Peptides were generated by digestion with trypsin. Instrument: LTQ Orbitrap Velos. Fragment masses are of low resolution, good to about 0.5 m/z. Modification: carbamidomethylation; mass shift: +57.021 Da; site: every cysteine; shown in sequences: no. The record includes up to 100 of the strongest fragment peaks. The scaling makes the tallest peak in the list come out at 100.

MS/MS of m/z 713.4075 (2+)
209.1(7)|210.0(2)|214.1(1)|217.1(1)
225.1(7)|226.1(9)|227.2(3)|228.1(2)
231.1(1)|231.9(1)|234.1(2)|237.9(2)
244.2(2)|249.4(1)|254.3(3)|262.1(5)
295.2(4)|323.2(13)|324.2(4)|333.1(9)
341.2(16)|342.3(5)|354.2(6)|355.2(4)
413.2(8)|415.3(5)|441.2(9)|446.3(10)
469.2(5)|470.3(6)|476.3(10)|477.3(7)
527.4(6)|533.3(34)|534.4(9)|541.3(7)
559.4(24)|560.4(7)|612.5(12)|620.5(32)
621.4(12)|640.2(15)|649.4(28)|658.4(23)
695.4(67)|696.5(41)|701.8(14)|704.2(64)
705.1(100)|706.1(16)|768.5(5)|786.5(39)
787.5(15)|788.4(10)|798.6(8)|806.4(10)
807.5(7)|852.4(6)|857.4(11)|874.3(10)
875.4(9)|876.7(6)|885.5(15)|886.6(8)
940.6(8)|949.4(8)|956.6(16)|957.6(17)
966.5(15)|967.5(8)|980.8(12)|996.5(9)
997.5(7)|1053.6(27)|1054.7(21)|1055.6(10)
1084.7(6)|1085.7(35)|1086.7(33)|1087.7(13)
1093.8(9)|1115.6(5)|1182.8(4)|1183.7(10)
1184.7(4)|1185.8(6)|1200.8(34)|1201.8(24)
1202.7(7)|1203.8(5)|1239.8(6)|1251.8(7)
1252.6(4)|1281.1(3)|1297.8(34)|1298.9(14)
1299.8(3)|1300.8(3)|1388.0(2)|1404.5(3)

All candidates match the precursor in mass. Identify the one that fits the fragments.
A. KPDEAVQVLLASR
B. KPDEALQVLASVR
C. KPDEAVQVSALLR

A, peptide KPDEAVQVLLASR. Matched b and y ions by option: 21 for A, 14 for B and 17 for C.

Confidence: near certain, 99%
Ions assigned:
precursor-H2O^2 704.2
y7 786.5
y10 1085.7
y12 1297.8
y11 1200.8
y12^2 649.4
y5 559.4
y11+i 1201.8
y6 658.4
b3 341.2
y9 956.6
y7+i 787.5
y8 885.5
y12+i 1298.9
b3-H2O 323.2
y11-NH3 1183.7
y4 446.3
b2 226.1
y3 333.1
y8+i 886.6
y5+i 560.4
b12 1251.8
b2-NH3 209.1
b5 541.3
b4 470.3
y2 262.1
b12+i 1252.6
y11-NH3+i 1184.7
y11-H2O 1182.8
y2-H2O 244.2